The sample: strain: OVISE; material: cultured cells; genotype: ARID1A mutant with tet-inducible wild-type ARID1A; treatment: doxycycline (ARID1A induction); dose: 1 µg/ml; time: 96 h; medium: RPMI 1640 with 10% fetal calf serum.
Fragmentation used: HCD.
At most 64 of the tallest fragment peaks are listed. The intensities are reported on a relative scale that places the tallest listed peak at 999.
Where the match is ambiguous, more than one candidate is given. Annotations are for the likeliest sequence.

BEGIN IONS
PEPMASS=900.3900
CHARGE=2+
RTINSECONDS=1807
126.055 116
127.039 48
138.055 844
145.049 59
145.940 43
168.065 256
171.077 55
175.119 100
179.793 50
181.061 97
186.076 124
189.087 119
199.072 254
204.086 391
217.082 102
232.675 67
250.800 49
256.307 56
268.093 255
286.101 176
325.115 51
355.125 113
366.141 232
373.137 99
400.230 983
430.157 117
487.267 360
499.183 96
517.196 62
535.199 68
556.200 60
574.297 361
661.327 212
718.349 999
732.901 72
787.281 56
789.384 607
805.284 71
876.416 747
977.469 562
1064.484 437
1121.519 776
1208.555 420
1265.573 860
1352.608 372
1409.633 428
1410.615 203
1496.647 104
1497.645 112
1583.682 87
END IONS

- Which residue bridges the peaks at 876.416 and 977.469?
  The spacing comes out at 101.053. That corresponds to threonine (T), residue mass 101.048.

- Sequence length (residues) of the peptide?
  Its length is 21 residues.

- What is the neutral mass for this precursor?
  The neutral mass is 1798.765 Da, from (m/z − 1.00728) × 2.

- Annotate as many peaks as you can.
  175.119 y_1, 400.230 y_4, 487.267 y_5, 574.297 y_6, 661.327 y_7, 718.349 y_8, 789.384 y_9, 876.416 y_10, 977.469 y_11, 1064.484 y_12, 1121.519 y_13, 1208.555 y_14, 1265.573 y_15, 1352.608 y_16, 1409.633 y_17, 1496.647 y_18, 1583.682 y_19, 217.082 b_2, 535.199 b_6, 199.072 b_2-H2O, 286.101 b_3-H2O, 373.137 b_4-H2O, 430.157 b_5-H2O, 517.196 b_6-H2O, 189.087 a_2, 1497.645 y_18 M+1

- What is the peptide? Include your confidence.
  [Acetyl]-SSSSGSGSGSTSAGSSSPGAR
How sure: near certain, 99%

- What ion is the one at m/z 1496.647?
  m/z 1496.647 is due to y_18, that is, the last 18 residues (SGSGSGSTSAGSSSPGAR), charge 1+.

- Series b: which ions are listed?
  b2 and b6.

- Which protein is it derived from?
  Aspartyl/asparaginyl beta-hydroxylase (ASPH, Q12797), residues 13 to 33.

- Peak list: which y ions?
  y1, y4, y5, y6, y7, y8, y9, y10, y11, y12, y13, y14, y15, y16, y17, y18 and y19.